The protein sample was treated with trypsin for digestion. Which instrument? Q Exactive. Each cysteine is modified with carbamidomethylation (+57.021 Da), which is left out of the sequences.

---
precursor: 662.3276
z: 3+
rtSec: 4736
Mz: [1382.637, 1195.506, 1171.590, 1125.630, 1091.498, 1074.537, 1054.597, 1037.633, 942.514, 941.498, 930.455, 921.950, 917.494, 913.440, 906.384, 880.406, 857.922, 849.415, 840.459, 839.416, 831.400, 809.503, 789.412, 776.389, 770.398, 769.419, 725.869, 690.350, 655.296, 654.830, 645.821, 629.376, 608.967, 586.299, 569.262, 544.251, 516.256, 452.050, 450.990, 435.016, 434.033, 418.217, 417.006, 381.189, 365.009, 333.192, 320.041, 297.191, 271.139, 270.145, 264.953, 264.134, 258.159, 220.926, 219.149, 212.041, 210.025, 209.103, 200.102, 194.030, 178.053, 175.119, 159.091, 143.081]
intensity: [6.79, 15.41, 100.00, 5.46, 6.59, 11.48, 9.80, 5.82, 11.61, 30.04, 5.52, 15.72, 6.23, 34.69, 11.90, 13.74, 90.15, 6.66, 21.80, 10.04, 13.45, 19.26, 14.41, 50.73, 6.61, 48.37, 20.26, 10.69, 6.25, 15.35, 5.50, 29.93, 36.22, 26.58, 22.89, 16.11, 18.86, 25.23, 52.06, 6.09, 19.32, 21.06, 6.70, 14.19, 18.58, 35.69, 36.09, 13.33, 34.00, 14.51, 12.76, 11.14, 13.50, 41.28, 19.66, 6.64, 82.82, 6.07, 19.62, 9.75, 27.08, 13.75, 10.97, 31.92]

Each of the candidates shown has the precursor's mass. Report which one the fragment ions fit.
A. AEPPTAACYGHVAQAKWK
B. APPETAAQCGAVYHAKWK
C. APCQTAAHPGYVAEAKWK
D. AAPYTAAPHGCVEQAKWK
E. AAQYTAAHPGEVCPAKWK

Chosen: E (AAQYTAAHPGEVCPAKWK). How many b and y ions match? 1 for A, 1 for B, 1 for C, 4 for D and 14 for E.

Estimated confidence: 0.99
Labelled peaks: 1171.59 y10, 857.92 y15++, 776.39 y14++, 333.19 y2, 913.44 y16-NH3++, 271.14 b3, 143.08 b2, 629.38 y5, 586.30 y10++, 725.87 y13++, 921.95 y16++, 654.83 y11++, 789.41 y6, 381.19 int. TAAH, 297.19 int. PAK, 1074.54 y9, 159.09 imm. W, 690.35 y12++, 849.42 y15-NH3++, 645.82 y11-H2O++